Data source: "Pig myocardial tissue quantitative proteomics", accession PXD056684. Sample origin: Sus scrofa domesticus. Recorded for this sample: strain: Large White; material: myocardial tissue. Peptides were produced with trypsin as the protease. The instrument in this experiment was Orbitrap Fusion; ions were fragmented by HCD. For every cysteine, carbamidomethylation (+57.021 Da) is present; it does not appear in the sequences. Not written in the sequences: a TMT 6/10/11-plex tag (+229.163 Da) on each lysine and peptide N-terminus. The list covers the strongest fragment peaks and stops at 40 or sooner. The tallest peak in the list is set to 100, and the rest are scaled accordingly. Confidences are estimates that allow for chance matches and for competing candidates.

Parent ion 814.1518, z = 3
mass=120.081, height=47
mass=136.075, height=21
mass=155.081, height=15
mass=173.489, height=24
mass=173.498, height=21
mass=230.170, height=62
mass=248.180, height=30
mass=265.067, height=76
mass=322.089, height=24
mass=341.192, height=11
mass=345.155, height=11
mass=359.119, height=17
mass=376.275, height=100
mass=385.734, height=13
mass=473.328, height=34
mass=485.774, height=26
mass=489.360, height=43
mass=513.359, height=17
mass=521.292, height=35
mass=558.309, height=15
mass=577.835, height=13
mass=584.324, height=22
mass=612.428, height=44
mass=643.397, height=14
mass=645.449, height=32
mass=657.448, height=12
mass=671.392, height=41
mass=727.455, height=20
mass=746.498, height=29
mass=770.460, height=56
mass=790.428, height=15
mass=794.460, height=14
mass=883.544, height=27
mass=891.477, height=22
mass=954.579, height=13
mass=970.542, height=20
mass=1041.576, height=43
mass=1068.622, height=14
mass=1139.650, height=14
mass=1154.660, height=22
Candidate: GLLVDQDALVEALQTGVIK (confidence 0.99)
Mods: only the fixed ones
Chemical formula: C104[13C]8H192N24[15N]2O33
Error: -0.8 ppm
Explained intensity: 41%
Bond coverage: 10 of 18
From protein: Glyoxylate reductase/hydroxypyruvate reductase (LOC100157017, A0A8D0IXD5)
Species: Sus scrofa
Observed mass: 2439.434 Da
Order taken from the database: G1-L3, Q6-D7, V10-Q14, G16-V17
Peak identities:
m/z 376.275: y1
m/z 489.360: y2
m/z 645.449: y4
m/z 746.498: y5
m/z 513.359: b3
m/z 612.428: b4
m/z 727.455: b5
m/z 970.542: b7
m/z 1041.576: b8
m/z 1154.660: b9
m/z 1068.622: y18-H2O²⁺
m/z 359.119: internal DQD
m/z 230.170: cleaved tag